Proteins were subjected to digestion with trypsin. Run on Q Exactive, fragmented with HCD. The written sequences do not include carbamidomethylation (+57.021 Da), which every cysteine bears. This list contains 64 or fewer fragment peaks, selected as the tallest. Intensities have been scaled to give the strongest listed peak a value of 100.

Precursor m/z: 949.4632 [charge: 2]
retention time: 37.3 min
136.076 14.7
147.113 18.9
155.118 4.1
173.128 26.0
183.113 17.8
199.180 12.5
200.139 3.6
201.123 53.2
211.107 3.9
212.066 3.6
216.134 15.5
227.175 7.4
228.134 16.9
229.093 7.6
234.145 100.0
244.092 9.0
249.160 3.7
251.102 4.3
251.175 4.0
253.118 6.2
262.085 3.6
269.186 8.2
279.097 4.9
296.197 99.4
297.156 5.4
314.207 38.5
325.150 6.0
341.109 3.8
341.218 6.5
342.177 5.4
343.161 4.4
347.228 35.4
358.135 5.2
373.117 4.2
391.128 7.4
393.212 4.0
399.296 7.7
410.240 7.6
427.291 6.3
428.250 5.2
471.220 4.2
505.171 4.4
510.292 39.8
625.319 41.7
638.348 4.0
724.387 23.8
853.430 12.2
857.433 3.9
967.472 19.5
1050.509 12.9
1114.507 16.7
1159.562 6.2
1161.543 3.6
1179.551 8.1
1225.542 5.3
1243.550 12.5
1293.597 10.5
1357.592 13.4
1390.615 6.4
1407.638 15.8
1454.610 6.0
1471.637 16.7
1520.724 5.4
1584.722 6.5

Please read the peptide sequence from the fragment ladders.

Precursor neutral mass is 1896.912 Da (m/z 949.4632, charge state 2+).

Here is the y series, read from the C-terminus and starting from water plus a proton (19.018):
y1 147.113: +128.095 = K
y2 234.145: +87.032 = S
y3 347.228: +113.083 = L/I
y4 510.292: +163.064 = Y
y5 625.319: +115.027 = D
y6 724.387: +99.068 = V
y7 853.430: +129.043 = E
y8 967.472: +114.042 = N
y9 1114.507: +147.035 = M(+15.99)
y10 1243.550: +129.043 = E
y11 1357.592: +114.042 = N
y12 1471.637: +114.045 = N
y13 1584.722: +113.085 = L/I
Last y ion to MH+: 313.20 = an unresolved gap

b series | from N-terminus | start H+ (1.007):
b2 201.123: +200.116 = a gap that may be L/I + S, or T + V (this step gives no order)
b3 314.207: +113.084 = L/I
b4 427.291: +113.084 = L/I

Putting the steps together: <gap 200.116>LLNNEM[Oxidation]NEVDYLSK. This is not a full sequence. L = Leu or Ile.

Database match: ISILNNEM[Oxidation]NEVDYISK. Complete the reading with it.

200.116 = IS (calculated 200.116)
Its calculated mass is 1896.914 Da, and the precursor gives 1896.912.

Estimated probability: 99%
Explained peaks: 136.076 (imm. Y), 147.113 (y1+), 173.128 (a2+), 183.113 (b2-H2O+), 199.180 (internal IL-CO), 200.139 (internal LN-CO), 201.123 (b2+), 216.134 (y2-H2O+), 227.175 (internal IL), 228.134 (internal LN), 229.093 (internal NN), 234.145 (y2+), 244.092 (internal NE), 251.102 (internal DY-CO), 262.085 (internal M[Oxidation]N), 279.097 (internal DY), 296.197 (b3-H2O+), 314.207 (b3+), 325.150 (internal NEV-H2O), 341.218 (internal ILN), 342.177 (internal LNN), 343.161 (internal NEV), 347.228 (y3+), 358.135 (internal NNE), 373.117 (internal NEM[Oxidation]-H2O), 391.128 (internal NEM[Oxidation]), 399.296 (a4+), 427.291 (b4+), 428.250 (internal SILN), 471.220 (internal LNNE), 505.171 (internal NNEM[Oxidation]), 510.292 (y4+), 625.319 (y5+), 638.348 (b6-NH3+), 724.387 (y6+), 853.430 (y7+), 967.472 (y8+), 1050.509 (y9-CH4SO+), 1114.507 (y9+), 1179.551 (y10-CH4SO+), 1225.542 (y10-H2O+), 1243.550 (y10+), 1293.597 (y11-CH4SO+), 1357.592 (y11+), 1407.638 (y12-CH4SO+), 1454.610 (y12-NH3+), 1471.637 (y12+), 1520.724 (y13-CH4SO+), 1584.722 (y13+)